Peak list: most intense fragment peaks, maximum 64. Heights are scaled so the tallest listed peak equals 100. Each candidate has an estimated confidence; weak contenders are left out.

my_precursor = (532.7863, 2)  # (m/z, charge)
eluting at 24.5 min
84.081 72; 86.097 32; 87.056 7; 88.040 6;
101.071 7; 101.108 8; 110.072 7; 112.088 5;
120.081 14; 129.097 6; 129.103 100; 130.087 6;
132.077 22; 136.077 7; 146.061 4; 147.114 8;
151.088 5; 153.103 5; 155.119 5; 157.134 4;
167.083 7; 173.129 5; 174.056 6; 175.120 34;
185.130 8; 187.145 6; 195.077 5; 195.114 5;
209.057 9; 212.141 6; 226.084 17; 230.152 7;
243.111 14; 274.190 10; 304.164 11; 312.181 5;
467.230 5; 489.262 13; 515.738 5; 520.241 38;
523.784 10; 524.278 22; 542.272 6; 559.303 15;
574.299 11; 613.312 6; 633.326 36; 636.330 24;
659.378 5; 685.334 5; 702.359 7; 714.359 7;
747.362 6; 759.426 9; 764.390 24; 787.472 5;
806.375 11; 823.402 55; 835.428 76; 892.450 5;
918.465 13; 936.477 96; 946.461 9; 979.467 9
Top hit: KTAQFWQR - 99%
Chemical formula: C49H73N15O12
Monoisotopic mass: 1063.5563 Da
Error: +1.6 ppm
Explained intensity: 43%
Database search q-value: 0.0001
Neutral mass: 1063.558 Da
Residues whose order the peaks leave open: W6-Q7
Annotation: 936.477 -> y7 | 835.428 -> y6 | 84.081 -> immonium K-17 | 175.120 -> y1 | 636.330 -> y4 | 764.390 -> y5 | 524.278 -> prec-17^2 | 120.081 -> immonium F | 918.465 -> y7-18 | 489.262 -> y3 | 523.784 -> prec-18^2 | 101.108 -> a1 | 230.152 -> b2 | 101.071 -> immonium Q | 747.362 -> y5-17 | 212.141 -> b2-18 | 112.088 -> immonium R-17

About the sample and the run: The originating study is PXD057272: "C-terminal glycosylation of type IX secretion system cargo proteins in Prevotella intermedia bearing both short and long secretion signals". Organism: Prevotella intermedia ATCC 25611 = DSM 20706. Sample conditions: strain: ATCC 25611; medium: brain-heart infusion and tryptic soy broth with hemin, vitamin K and cysteine; time: 24 h growth. Protease for the digest: trypsin. Instrument of acquisition: Orbitrap Fusion Lumos.